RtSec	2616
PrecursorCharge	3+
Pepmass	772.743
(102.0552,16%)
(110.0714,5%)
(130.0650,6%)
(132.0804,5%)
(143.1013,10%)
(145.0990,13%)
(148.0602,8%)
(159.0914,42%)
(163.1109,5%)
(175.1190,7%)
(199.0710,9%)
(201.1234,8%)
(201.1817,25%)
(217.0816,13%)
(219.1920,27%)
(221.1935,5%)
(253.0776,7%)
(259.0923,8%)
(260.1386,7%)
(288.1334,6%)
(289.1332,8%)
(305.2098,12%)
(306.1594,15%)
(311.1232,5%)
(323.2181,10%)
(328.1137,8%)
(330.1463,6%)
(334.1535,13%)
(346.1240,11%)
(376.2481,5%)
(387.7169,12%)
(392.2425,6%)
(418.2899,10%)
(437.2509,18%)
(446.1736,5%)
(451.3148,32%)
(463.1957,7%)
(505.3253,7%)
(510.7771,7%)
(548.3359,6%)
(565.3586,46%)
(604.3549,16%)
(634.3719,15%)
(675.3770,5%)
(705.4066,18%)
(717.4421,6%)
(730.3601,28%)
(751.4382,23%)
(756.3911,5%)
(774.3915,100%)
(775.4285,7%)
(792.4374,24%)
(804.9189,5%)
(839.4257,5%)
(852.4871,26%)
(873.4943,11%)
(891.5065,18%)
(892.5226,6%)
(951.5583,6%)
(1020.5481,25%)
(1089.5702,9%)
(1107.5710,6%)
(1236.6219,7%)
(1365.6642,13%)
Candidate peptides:
* [iTRAQ8plex]-SLEASVESEEVTWNK[iTRAQ8plex] 99%
Modified residues: an iTRAQ 8-plex tag on the N-terminus and an iTRAQ 8-plex tag on K15; Theoretical neutral mass: 2315.2106 Da; Explained intensity: 45%; Protein match: Putative ribosome-binding protein 1 isoform X4 (C7M84_002150, A0A3R7N799); Position in protein: 119-133
Matched peaks: 565.3586 -> y2 | 159.0914 -> imm W | 451.3148 -> y1 | 852.4871 -> y4 | 1020.5481 -> b7 | 792.4374 -> b5 | 751.4382 -> y3 | 705.4066 -> b4 | 891.5065 -> b6 | 102.0552 -> imm E | 634.3719 -> b3 | 1365.6642 -> b10 | 305.2098 -> whole tag | 873.4943 -> b6-H2O | 346.1240 -> int. ESE | 1089.5702 -> b8-H2O | 328.1137 -> int. ESE-H2O | 505.3253 -> b2 | 1236.6219 -> b9 | 392.2425 -> b1 | 1107.5710 -> b8 | 548.3359 -> y2-NH3 | 951.5583 -> y5

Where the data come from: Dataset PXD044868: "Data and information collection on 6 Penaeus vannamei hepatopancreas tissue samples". Taxon: Penaeus vannamei. Experimental condition: material: hepatopancreas; treatment: white spot syndrome virus infection; time: 12 h post infection. Digest: trypsin. Instrument = Q Exactive HF.